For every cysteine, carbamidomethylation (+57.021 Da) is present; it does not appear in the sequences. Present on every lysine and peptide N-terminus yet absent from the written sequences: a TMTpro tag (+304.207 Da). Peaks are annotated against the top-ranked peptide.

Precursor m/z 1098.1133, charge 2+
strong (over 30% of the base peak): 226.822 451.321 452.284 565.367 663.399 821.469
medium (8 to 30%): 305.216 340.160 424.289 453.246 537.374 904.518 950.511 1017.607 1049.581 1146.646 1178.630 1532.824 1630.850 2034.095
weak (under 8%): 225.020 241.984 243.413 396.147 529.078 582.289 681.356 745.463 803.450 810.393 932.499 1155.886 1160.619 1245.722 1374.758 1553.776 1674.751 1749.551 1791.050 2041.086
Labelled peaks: 451.321: y1; 663.399: y3; 821.469: y5; 950.511: y6; 1049.581: y7; 1178.630: y8; 1630.850: y12; 452.284: b1; 565.367: b2; 904.518: b5; 1017.607: b6; 1146.646: b7; 1245.722: b8; 1374.758: b9; 1532.824: b11; 803.450: y5-H2O; 932.499: y6-H2O; 1160.619: y8-H2O; 424.289: a1; 537.374: a2; 340.160: int PQN; 453.246: int LPQN; 582.289: int PQNIE; 681.356: int PQNIEV; 305.216: intact tag
Best hit: FLPQNIEVEGTPDK 0.99
Modifications: only the fixed ones
Elemental formula: C87[13C]14H161N19[15N]4O30
Calculated monoisotopic mass: 2194.2131 Da
Share of listed intensity explained: 75%
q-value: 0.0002
Protein match: 2Fe-2S ferredoxin-type domain-containing protein (Bd1190, Q6MNQ1)
Position in protein: 5-18
Species: Bdellovibrio bacteriovorus
Measured neutral mass: 2194.212 Da
Order not shown by the fragments: P3-N5, G10-T11, P12-D13

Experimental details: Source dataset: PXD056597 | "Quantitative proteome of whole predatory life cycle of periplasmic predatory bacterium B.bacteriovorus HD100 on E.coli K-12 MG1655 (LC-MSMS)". Sample organism: Bdellovibrio bacteriovorus HD100. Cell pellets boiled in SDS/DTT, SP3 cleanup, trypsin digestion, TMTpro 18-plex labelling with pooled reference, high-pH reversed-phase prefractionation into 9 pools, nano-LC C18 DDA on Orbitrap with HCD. Sample conditions: strain: HD100 and K-12 MG1655; material: cell pellet; genotype: wild type; medium: Ca/HEPES buffer. For digestion, trypsin was used. Mass spectrometer: Orbitrap Fusion Lumos.